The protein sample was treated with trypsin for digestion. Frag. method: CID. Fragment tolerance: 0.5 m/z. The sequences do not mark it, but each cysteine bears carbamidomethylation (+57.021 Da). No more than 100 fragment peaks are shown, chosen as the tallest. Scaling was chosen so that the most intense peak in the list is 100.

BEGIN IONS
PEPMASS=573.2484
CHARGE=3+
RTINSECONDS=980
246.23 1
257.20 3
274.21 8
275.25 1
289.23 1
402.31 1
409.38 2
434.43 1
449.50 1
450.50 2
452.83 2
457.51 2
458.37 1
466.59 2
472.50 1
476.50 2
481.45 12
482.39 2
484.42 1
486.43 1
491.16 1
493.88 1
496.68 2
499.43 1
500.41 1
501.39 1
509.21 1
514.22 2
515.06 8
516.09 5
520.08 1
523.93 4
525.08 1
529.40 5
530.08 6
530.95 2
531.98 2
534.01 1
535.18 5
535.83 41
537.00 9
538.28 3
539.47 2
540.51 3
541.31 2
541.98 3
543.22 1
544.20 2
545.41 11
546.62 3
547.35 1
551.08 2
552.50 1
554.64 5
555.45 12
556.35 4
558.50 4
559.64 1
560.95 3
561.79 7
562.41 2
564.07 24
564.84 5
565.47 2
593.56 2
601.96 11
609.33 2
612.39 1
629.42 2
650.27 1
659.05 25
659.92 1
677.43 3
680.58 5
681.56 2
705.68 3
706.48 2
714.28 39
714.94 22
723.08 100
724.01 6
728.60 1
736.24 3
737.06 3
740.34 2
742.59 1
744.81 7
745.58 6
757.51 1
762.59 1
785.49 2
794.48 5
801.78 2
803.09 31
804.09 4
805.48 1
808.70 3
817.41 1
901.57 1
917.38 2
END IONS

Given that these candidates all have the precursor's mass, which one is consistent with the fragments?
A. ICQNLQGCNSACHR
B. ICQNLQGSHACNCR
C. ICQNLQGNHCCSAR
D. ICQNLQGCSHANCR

B, i.e. ICQNLQGSHACNCR.

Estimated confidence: secure
Peak annotations: 274.21 b2, 481.45 y8²⁺, 535.83 y13³⁺, 545.41 y9²⁺, 555.45 b10²⁺, 601.96 y10²⁺, 629.42 b5, 659.05 y11²⁺, 714.28 y12-H2O²⁺ or y12-NH3²⁺, 723.08 y12²⁺, 803.09 y13²⁺